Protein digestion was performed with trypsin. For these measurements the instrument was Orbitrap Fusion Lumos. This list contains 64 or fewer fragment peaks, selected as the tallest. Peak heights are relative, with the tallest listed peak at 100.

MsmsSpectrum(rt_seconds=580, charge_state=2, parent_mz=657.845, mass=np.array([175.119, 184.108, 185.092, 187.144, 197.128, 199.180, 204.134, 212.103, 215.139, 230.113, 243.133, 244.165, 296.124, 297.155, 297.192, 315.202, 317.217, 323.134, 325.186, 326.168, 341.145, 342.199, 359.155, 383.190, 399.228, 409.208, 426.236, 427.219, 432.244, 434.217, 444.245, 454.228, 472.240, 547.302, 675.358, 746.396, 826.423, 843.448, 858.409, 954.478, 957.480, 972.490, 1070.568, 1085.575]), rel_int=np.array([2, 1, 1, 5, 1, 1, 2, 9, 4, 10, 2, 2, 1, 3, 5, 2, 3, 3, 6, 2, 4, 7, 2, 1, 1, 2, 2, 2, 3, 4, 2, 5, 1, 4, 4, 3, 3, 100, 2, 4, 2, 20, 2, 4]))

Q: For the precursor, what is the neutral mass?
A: 1313.675 Da, from (m/z − 1.00728) × 2.

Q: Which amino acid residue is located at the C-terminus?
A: That is arginine (R).

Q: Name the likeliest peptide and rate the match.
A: GATLEPAQLGMAR [firm, 99%]

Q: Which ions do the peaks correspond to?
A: 843.448 y8, 972.490 y9, 230.113 b3, 212.103 b3-H2O, 325.186 b4-H2O, 187.144 TL-CO internal, 454.228 b5-H2O, 434.217 y4, 1085.575 y10, 215.139 TL internal, 547.302 y5, 954.478 y9-H2O, 675.358 y6, 297.155 PAQ internal, 826.423 y8-NH3, 746.396 y7, 243.133 LE internal, 175.119 y1, 444.245 a5, 197.128 TL-H2O internal, 472.240 b5

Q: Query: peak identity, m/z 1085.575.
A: The peak at m/z 1085.575 is the ion y10, which here means the last 10 residues (LEPAQLGMAR), charge 1+.

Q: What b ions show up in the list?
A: b3 and b5.